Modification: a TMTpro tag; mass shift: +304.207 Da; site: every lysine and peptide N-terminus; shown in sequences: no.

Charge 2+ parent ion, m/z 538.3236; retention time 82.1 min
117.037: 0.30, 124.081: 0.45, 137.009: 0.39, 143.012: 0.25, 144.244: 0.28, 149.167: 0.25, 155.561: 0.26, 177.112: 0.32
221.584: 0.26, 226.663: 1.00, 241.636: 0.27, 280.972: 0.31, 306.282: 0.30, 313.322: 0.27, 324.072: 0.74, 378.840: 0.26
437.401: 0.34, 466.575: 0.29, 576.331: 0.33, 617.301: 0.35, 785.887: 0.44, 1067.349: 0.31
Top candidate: RDGLLPT
Assignment confidence: 60%
Neutral mass: 1074.633 Da
Marked peaks:
117.037: 0.30 "n/a", 124.081: 0.45 "n/a", 137.009: 0.39 "n/a", 143.012: 0.25 "n/a", 144.244: 0.28 "n/a", 149.167: 0.25 "n/a", 155.561: 0.26 "n/a", 177.112: 0.32 "n/a"
221.584: 0.26 "n/a", 226.663: 1.00 "n/a", 241.636: 0.27 "n/a", 280.972: 0.31 "n/a", 306.282: 0.30 "n/a", 313.322: 0.27 "n/a", 324.072: 0.74 "n/a", 378.840: 0.26 "n/a"
437.401: 0.34 "n/a", 466.575: 0.29 "n/a", 576.331: 0.33 "b2", 617.301: 0.35 "n/a", 785.887: 0.44 "n/a", 1067.349: 0.31 "n/a"

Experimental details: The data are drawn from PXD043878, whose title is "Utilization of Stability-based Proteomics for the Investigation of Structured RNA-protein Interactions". Material from Homo sapiens was analysed. Cleaved with trypsin. Mass spectrometer: Orbitrap Exploris 480. Fragmentation method: HCD.